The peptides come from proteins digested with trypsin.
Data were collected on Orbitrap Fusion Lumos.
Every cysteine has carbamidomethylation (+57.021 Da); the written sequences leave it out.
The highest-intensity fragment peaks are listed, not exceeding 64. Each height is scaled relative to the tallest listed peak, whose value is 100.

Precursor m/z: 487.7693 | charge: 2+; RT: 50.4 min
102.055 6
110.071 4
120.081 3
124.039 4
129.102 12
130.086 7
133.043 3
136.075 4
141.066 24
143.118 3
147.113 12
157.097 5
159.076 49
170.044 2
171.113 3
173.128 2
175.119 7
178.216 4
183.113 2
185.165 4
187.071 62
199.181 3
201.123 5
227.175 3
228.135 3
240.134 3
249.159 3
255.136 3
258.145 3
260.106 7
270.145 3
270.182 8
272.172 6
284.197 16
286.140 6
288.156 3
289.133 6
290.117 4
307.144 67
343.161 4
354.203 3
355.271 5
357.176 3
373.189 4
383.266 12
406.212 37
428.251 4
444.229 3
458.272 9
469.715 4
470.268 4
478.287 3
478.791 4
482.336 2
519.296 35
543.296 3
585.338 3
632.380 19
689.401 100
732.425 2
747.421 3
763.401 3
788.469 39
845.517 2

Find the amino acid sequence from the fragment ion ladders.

Charge 2+ and m/z 487.7693 put the neutral mass of the precursor at 973.524 Da.

y series, read from the C-terminus, beginning at water plus a proton (19.018):
y1 147.113: +128.095 = K
y2 307.144: +160.031 = C(+57.02)
y3 406.212: +99.068 = V
y4 519.296: +113.084 = L/I
y5 632.380: +113.084 = L/I
y6 689.401: +57.021 = G
y7 788.469: +99.068 = V
The gap from the last y ion to the whole peptide (MH+) is 186.06, which corresponds to a gap (could be W, or A + D, or E + G, in either order)

Take a proton (1.007) as the start and read the b series from the N-terminus:
b ion 187.071: +186.064 = a gap (could be W, or A + D, or E + G, in either order)
b ion 286.140: +99.069 = V
b ion 343.161: +57.021 = G

These steps get as far as [186.064]VGLLVCK, leaving the gaps open. Mass does not tell L from I, so L stands for either.

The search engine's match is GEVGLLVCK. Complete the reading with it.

186.064: GE, 186.064 by calculation
Whole peptide: calculated 973.527 Da, measured 973.524.

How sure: 0.99
Marked peaks: 102.055 imm. E, 129.102 y1-H2O, 130.086 y1-NH3, 133.043 imm. C(cam), 143.118 internal-GL-CO, 147.113 y1, 157.097 internal-VG, 159.076 a2, 171.113 internal-GL, 187.071 b2, 199.181 internal-LL-CO, 227.175 internal-LL, 258.145 a3, 260.106 internal-VC, 270.182 internal-VGL, 284.197 internal-GLL, 286.140 b3, 289.133 y2-H2O, 290.117 y2-NH3, 307.144 y2, 343.161 b4, 373.189 internal-LVC, 383.266 internal-VGLL, 406.212 y3, 519.296 y4, 632.380 y5, 689.401 y6, 788.469 y7